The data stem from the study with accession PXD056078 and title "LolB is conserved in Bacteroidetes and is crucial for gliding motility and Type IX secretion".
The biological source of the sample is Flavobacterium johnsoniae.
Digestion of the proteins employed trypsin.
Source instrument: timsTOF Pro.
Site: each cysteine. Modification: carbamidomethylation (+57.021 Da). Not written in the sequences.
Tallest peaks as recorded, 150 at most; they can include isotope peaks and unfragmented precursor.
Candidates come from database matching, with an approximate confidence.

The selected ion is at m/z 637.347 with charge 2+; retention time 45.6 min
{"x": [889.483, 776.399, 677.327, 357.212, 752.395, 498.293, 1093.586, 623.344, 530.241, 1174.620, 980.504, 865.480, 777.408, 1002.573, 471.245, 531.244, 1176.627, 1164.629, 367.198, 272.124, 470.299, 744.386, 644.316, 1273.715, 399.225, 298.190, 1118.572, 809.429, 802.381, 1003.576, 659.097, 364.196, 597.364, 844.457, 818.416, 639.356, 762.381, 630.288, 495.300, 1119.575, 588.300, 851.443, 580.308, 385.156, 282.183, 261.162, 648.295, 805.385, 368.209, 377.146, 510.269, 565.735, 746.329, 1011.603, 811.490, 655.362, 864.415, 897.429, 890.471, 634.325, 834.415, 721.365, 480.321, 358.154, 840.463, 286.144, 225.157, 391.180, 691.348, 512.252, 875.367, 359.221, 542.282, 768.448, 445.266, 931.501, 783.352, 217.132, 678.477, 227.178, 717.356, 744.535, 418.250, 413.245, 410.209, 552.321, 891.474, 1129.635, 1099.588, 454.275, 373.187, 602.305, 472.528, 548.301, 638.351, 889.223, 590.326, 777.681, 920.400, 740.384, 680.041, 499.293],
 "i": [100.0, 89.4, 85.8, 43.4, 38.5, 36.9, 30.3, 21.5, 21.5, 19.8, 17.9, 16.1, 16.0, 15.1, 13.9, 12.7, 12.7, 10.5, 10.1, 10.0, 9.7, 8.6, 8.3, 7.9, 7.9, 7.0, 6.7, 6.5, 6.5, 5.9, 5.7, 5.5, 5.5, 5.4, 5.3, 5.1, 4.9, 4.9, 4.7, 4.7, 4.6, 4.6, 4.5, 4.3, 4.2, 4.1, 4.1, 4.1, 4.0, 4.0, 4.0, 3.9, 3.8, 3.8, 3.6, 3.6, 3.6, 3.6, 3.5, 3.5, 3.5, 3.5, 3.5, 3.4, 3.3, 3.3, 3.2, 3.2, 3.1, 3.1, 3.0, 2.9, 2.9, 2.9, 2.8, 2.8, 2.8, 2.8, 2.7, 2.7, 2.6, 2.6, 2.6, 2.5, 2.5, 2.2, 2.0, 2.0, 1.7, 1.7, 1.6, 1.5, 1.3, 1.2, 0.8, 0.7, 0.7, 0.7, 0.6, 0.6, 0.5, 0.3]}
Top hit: VGDILVFYGYK
Estimated confidence: 99%
Other contenders: nothing close
Modified residues: none | Molecular formula: C63H92N12O16 | Theoretical neutral mass: 1272.6754 Da | Share of listed intensity explained: 46% | Bond coverage: 6 of 10 | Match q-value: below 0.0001 | Measured neutral mass: 1272.679 Da | Order not fixed by the main ion series: G2-D3, F7-Y8, G9-K11
Peaks accounted for: 227.178 = internal-IL; 272.124 = b3; 367.198 = y3; 399.225 = internal-GDIL; 410.209 = internal-VFY; 470.299 = a5; 498.293 = b5; 499.293 = b5 isotope; 512.252 = y4-18; 597.364 = b6; 677.327 = y5; 776.399 = y6; 777.408 = y6 isotope; 889.483 = y7; 1002.573 = y8; 1003.576 = y8 isotope; 1099.588 = y9-18; 1174.620 = y10